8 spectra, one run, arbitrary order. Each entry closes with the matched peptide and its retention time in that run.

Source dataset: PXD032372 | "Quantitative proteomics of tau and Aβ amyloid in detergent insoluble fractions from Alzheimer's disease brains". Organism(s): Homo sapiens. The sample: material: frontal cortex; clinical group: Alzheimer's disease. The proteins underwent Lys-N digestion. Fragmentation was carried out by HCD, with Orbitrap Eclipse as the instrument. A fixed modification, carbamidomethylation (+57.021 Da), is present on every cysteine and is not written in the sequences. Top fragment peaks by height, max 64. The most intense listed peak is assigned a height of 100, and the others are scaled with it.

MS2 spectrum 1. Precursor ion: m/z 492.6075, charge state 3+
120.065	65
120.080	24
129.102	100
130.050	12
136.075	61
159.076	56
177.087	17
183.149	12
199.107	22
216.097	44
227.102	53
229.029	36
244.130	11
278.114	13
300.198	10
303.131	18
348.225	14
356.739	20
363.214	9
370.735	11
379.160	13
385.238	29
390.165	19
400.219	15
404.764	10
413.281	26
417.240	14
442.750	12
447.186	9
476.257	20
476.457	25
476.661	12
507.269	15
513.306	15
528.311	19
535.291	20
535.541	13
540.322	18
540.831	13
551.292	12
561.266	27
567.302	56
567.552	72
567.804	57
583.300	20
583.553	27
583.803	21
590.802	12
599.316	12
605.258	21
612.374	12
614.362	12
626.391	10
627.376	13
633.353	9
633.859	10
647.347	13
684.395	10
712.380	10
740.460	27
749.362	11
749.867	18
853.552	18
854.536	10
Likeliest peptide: KVGDKVLLPEYGGT
Probability correct: 99%
Assigned peaks:
y1 120.065
immonium Y 136.075
y2-18 159.076
y3-18 216.097
b7 740.460
y6-18 605.258
int(PEY) 390.165
b5 528.311
b10(2+) 540.322
b8 853.552
y2 177.087
b4 400.219
b6 627.376
y4-18 379.160
int(YGG) 278.114
b7(2+) 370.735
int(PEYG) 447.186
Retention time: 56.8 min

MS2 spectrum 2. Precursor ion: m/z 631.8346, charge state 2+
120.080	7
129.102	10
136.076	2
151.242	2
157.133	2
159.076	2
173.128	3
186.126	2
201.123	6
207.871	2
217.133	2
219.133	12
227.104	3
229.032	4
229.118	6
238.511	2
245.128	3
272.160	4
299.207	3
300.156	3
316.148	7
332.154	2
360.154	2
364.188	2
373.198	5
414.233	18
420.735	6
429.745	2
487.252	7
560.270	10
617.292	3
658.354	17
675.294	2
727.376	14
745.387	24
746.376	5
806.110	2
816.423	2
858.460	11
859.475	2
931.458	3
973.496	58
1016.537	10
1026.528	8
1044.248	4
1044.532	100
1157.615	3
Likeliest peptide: KGIDPFSLDALS
Probability correct: 99%
Assigned peaks:
b10 1044.532
b9 973.496
b7 745.387
b4 414.233
b6 658.354
b7-18 727.376
y2 219.133
a10 1016.537
int(PFSLD) 560.270
b10-18 1026.528
immonium F 120.080
int(SLD) 316.148
b9(2+) 487.252
b8-18(2+) 420.735
y2-18 201.123
int(ID) 229.118
b7(2+) 373.198
y3-18 272.160
b3 299.207
int(LDA) 300.156
int(PF) 245.128
b11 1157.615
int(DPF) 360.154
b7-18(2+) 364.188
b2 186.126
int(PF-28) 217.133
Retention time: 94.0 min

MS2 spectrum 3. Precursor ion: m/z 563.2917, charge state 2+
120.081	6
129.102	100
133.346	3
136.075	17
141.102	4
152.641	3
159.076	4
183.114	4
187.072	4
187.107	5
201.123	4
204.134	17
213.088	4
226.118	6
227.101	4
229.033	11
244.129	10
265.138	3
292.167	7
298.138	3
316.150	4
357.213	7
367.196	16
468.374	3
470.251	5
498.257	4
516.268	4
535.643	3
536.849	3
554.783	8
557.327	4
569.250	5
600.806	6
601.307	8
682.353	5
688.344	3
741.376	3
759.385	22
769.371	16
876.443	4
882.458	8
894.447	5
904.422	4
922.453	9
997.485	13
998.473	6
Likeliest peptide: KDISLSDYKG
Probability correct: 99%
Assigned peaks:
b7 759.385
immonium Y 136.075
y2 204.134
y3 367.196
y7 769.371
y9 997.485
b2 244.129
b8 922.453
y8 882.458
precursor-17(2+) 554.783
b3 357.213
int(YK) 292.167
b2-18 226.118
y6 682.353
y2-17 187.107
y5 569.250
int(DIS) 316.150
b5 557.327
int(IS) 201.123
b2-17 227.101
int(IS-18) 183.114
int(DIS-18) 298.138
b7-18 741.376
Retention time: 35.7 min

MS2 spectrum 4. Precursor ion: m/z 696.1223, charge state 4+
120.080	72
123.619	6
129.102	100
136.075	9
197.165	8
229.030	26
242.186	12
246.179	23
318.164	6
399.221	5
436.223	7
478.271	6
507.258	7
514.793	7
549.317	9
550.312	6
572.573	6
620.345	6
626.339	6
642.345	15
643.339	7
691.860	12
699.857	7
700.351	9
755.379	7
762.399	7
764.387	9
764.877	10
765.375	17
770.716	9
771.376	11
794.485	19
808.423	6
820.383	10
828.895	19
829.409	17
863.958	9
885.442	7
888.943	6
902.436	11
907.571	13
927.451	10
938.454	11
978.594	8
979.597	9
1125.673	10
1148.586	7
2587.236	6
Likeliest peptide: KLADVDKDGLLDDEEFALANHLIKV
Probability correct: 99%
Assigned peaks:
immonium F 120.080
y2 246.179
y7 794.485
b15(2+) 828.895
b6 642.345
y8 907.571
b2 242.186
precursor-17(4+) 691.860
b16(2+) 902.436
b15-17(2+) 820.383
y10 1125.673
y9 isotope 979.597
y15(2+) 863.958
b14(2+) 764.387
b21(3+) 770.716
y9 978.594
b13(2+) 699.857
b14-18(2+) 755.379
b22(3+) 808.423
int(LADV) 399.221
Retention time: 93.9 min

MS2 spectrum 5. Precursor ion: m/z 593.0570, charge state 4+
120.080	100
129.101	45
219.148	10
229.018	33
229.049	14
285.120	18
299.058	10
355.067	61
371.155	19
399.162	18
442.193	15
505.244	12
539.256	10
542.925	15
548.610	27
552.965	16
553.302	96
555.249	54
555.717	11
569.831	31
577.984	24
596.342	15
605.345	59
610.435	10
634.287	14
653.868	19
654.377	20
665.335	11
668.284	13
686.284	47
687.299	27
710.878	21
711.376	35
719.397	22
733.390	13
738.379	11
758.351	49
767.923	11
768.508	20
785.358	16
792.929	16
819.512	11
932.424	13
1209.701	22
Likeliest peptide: KRVIISAPSADAPMFVMGVNHE
Probability correct: 99%
Assigned peaks:
immonium F 120.080
b12(2+) 605.345
y5 555.249
y6 686.284
b14-17(2+) isotope 711.376
b11(2+) 569.831
b14(2+) 719.397
b12 1209.701
b14-17(2+) 710.878
b7 768.508
b13(2+) 653.868
int(PSAD) 371.155
y3 399.162
y2 285.120
y7 785.358
b15(2+) 792.929
b12-18(2+) 596.342
int(PSADA) 442.193
y8 932.424
y6-18 668.284
b5 610.435
Retention time: 75.1 min

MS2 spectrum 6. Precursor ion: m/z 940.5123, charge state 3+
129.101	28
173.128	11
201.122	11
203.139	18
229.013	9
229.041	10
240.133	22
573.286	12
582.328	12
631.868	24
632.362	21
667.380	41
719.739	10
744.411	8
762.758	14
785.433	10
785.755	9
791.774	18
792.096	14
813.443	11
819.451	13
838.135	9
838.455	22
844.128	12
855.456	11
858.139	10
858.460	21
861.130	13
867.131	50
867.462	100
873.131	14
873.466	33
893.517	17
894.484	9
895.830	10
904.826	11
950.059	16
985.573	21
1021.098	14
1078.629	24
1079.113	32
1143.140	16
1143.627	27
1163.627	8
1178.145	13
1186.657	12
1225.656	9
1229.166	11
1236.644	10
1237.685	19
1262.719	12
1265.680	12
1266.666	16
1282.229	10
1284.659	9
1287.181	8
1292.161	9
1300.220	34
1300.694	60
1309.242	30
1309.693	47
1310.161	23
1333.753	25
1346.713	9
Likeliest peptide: KELSDIAHRIVAPGKGILAADESTGSIA
Probability correct: 99%
Assigned peaks:
b26-17(2+) 1300.694
b12(2+) 667.380
b12 1333.753
b11(2+) 631.868
b2-18 240.133
b19(2+) 985.573
y2 203.139
b17(2+) 893.517
b22(2+) 1143.140
b18(2+) 950.059
b20(2+) 1021.098
b23-17(2+) 1178.145
b25(2+) 1265.680
b5 573.286
b11 1262.719
b10(2+) 582.328
b23(2+) 1186.657
b14(2+) 744.411
Retention time: 74.6 min

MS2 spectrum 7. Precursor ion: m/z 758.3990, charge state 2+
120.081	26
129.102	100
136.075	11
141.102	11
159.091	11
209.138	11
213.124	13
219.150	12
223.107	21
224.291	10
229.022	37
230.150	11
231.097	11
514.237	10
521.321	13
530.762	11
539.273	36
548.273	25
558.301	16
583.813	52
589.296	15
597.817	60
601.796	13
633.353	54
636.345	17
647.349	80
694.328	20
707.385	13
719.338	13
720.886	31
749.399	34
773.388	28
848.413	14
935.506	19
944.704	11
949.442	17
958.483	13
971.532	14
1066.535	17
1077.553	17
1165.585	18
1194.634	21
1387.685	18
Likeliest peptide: KTEWLDGKHVVFG
Probability correct: 99%
Assigned peaks:
b11(2+) 647.349
b10(2+) 597.817
b9-18(2+) 539.273
precursor-18(2+) 749.399
b12(2+) 720.886
b6 773.388
immonium F 120.081
b9(2+) 548.273
y2 223.107
b10 1194.634
y12 1387.685
b9-18 1077.553
y5 558.301
b10-17(2+) 589.296
y9 971.532
b8 958.483
b2-17 213.124
int(TE) 231.097
b2 230.150
immonium W 159.091
Retention time: 55.5 min

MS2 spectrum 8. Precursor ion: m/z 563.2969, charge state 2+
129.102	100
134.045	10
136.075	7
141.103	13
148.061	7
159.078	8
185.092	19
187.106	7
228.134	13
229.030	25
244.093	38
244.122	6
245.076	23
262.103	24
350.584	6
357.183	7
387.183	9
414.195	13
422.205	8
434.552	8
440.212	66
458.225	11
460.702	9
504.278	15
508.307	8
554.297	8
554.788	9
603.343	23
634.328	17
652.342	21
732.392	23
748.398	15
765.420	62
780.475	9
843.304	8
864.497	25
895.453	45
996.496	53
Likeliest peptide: KNNPPTIVQD
Probability correct: 99%
Assigned peaks:
b7 765.420
y2-18 244.093
b8 864.497
y2 262.103
y2-17 245.076
b6 652.342
b6-18 634.328
b7-17 748.398
y1 134.045
precursor-17(2+) 554.788
precursor-18(2+) 554.297
b3 357.183
Retention time: 32.9 min